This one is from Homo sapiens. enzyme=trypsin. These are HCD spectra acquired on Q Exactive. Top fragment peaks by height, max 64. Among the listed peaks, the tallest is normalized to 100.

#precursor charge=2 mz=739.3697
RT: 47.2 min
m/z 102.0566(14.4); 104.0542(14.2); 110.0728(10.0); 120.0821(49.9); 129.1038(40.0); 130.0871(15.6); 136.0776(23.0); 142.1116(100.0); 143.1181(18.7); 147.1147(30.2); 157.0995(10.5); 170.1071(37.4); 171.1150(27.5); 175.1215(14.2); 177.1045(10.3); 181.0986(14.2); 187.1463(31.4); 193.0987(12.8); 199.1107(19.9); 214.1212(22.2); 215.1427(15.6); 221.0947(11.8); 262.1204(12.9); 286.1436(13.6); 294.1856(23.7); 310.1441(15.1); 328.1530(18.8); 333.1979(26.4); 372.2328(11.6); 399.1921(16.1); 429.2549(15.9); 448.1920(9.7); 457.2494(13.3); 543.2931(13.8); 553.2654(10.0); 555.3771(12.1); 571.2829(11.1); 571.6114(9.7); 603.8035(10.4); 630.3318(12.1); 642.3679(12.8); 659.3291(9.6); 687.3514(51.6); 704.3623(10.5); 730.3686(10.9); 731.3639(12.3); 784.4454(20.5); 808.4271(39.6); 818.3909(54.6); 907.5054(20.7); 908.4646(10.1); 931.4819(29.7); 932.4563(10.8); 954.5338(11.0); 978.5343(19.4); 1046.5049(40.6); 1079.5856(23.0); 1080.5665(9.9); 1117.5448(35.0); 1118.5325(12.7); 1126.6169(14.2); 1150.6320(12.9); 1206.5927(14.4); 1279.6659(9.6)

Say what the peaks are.
104.0542: immonium M; 120.0821: immonium F; 129.1038: a2; 130.0871: y1-NH3; 147.1147: y1; 157.0995: b2; 214.1212: b3; 262.1204: GGF internal; 372.2328: y3; 429.2549: y4; 543.2931: y5; 630.3318: y6; 687.3514: y7; 730.3686: parent-H2O^2; 818.3909: y8; 931.4819: y9; 1046.5049: y10; 1117.5448: y11

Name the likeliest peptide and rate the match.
{"VGGFADLMGSNGPQK": 0.99}